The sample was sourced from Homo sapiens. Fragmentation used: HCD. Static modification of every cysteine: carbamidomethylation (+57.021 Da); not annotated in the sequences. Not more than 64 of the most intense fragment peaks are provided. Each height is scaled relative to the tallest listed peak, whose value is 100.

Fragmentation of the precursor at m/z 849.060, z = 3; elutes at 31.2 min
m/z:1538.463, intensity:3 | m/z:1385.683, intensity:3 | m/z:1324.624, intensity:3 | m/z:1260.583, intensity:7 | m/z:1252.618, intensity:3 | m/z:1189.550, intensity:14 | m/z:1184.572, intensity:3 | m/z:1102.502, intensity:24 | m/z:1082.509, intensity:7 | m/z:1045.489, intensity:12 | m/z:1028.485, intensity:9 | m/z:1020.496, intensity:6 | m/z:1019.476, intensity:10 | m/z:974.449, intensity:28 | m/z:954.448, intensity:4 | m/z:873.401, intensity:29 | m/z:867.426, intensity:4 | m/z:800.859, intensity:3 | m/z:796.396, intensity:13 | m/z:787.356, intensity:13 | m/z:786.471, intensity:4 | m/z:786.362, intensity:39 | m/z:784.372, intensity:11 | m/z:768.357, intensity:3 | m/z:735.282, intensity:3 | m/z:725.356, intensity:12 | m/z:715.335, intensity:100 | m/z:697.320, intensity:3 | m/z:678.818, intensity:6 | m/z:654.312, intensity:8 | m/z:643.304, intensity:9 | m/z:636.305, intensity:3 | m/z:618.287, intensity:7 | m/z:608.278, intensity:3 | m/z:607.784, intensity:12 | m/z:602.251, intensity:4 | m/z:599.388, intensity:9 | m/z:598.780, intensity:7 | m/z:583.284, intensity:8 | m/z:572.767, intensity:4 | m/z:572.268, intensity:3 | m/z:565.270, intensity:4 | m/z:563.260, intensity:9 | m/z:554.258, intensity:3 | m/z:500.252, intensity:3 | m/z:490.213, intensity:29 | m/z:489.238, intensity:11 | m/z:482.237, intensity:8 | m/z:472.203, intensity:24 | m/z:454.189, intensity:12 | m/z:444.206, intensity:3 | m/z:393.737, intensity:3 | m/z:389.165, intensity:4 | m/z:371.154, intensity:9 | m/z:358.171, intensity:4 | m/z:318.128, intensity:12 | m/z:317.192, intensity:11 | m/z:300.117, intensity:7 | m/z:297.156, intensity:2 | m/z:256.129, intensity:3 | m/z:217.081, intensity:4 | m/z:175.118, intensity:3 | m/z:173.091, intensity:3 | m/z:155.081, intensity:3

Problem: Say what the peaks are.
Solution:
m/z 155.081: int. PG
m/z 173.091: int. TA
m/z 175.118: y1
m/z 217.081: b2
m/z 256.129: int. TPG
m/z 297.156: int. PGAA
m/z 300.117: b3-H2O
m/z 317.192: y3
m/z 318.128: b3
m/z 358.171: y7 2+
m/z 371.154: b4-H2O
m/z 389.165: b4
m/z 472.203: b5-H2O
m/z 489.238: y5
m/z 490.213: b5
m/z 618.287: y6
m/z 697.320: b8-H2O
m/z 768.357: b9-H2O
m/z 786.362: b9
m/z 873.401: y9
m/z 974.449: y10
m/z 1019.476: y25-H2O 2+
m/z 1028.485: y25 2+
m/z 1045.489: y11
m/z 1102.502: y12
m/z 1189.550: y13
m/z 1260.583: y14

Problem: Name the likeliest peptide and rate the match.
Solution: TDTATPGAAGGATAAAASGATSAPEGDAAR
Estimated confidence: firm, 99%

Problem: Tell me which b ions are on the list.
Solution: b2, b3, b4, b5 and b9.

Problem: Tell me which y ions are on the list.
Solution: y1, y3, y5, y6, y7, y9, y10, y11, y12, y13, y14 and y25.

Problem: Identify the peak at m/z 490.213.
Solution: The ion observed at m/z 490.213 is b5. It represents the first 5 residues (TDTAT), charge 1+.

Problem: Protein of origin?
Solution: CaM kinase-like vesicle-associated protein (CAMKV, Q8NCB2), residues 343 to 372.